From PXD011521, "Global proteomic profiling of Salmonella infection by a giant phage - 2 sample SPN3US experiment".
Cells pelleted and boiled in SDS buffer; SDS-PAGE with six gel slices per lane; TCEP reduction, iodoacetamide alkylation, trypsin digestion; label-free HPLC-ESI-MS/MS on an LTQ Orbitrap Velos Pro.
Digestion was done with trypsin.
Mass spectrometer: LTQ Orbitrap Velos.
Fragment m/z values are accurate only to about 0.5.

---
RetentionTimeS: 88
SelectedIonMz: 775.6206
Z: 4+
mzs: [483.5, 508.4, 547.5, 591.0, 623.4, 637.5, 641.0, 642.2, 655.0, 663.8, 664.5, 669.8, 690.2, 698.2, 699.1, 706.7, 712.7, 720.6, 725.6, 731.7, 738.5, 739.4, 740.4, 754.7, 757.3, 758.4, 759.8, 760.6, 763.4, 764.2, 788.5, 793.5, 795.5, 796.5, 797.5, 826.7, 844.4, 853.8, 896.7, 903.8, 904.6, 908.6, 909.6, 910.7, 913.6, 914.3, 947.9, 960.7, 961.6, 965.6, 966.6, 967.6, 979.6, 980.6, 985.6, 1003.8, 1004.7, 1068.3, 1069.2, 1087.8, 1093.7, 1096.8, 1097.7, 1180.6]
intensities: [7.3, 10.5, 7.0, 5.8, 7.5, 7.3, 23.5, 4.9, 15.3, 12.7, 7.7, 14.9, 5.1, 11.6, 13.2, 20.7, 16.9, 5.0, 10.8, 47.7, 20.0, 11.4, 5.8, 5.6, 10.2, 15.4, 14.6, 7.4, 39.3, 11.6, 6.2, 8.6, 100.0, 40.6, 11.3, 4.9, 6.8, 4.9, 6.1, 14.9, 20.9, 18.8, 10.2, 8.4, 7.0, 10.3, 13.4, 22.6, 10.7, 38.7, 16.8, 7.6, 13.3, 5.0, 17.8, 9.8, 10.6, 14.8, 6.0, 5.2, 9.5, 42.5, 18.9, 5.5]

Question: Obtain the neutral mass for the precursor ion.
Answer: A neutral mass of 3098.453 Da follows from (m/z − 1.00728) × 4.

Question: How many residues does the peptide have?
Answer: The peptide has 28 residues.

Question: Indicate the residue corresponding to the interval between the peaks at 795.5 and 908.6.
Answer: For a gap of 113.1, the match is leucine or isoleucine (L/I), with residue mass 113.1.

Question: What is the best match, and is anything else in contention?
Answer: FDHHSIVGDNWSPSLNLSQGLGDDFTLK [firm]

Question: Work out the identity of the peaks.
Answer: 508.4 y4 | 623.4 y5 | 738.5 y6 | 795.5 y7 | 908.6 y8 | 965.6 y9 | 483.5 y9^2 | 1093.7 y10 | 547.5 y10^2 | 1180.6 y11 | 591.0 y11^2 | 896.7 y17^2 | 655.0 b11^2 | 903.8 b16^2 | 960.7 b17^2 | 641.0 b17^3 | 1068.3 b19^2 | 712.7 b19^3 | 1096.8 b20^2 | 731.7 b20^3 | 739.4 y6 isotope | 796.5 y7 isotope | 909.6 y8 isotope | 966.6 y9 isotope

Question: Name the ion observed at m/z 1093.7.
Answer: The peak at m/z 1093.7 belongs to y10, i.e. the last 10 residues (QGLGDDFTLK), charge 1+.

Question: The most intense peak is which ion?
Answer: The ion observed at m/z 795.5 is y7. It represents the last 7 residues (GDDFTLK), charge 1+.

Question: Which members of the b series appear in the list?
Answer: b11, b16, b17, b19 and b20.

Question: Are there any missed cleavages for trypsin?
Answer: No missed sites.